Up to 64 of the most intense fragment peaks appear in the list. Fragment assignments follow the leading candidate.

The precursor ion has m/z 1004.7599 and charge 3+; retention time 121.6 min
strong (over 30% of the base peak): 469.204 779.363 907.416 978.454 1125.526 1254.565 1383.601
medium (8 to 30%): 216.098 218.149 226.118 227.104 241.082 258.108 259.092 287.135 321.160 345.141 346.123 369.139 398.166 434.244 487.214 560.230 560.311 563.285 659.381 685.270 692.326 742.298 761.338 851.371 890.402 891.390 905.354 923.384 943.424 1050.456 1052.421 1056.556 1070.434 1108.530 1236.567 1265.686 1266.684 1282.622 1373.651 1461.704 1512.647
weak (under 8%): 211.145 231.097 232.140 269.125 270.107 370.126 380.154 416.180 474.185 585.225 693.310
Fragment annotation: 978.454 is y9, 1125.526 is y10, 779.363 is y7, 907.416 is y8, 1254.565 is y11, 1383.601 is y12, 469.204 is b5-H2O, 216.098 is internal SQ, 321.160 is y3, 1512.647 is y13, 890.402 is y8-NH3, 563.285 is y5, 398.166 is b4-H2O, 434.244 is y4, 923.384 is b9, 259.092 is internal EE, 258.108 is internal QE, 241.082 is internal EE-H2O, 1070.434 is b10, 1236.567 is y11-H2O, 218.149 is y2, 761.338 is y7-H2O, 287.135 is internal GTQ, 345.141 is internal SQE, 692.326 is y6, 1052.421 is b10-H2O, 487.214 is b5, 905.354 is b9-H2O, 346.123 is internal SEE, 685.270 is b7-H2O, 742.298 is b8-H2O, 474.185 is internal SQEE, 270.107 is b3-H2O, 269.125 is internal GTQ-H2O, 416.180 is b4, 231.097 is internal EE-CO
Leading candidate: EGTQASEGYFSQSQEEEFAQSEELCAK (99%)
Matched intensity: 79%
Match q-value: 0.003
Species: Macaca mulatta
Precursor neutral mass: 3011.258 Da
Order taken from the database: E1-Q4, S6-Y9, S11-Q14, A26-K27

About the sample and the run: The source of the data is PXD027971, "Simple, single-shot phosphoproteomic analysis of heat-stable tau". The study's record names Macaca mulatta and Rattus norvegicus. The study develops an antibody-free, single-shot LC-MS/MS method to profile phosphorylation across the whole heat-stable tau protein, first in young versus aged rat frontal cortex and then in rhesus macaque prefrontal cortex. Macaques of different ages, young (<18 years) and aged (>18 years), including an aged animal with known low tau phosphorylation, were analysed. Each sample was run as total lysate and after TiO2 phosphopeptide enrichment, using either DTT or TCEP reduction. Recorded for this sample: material: dorsolateral prefrontal cortex; time: 15.5 years of age; age group: young; extract: heat-stable fraction, total lysate (unenriched). The enzyme used for digestion was trypsin. These spectra were measured on Q Exactive.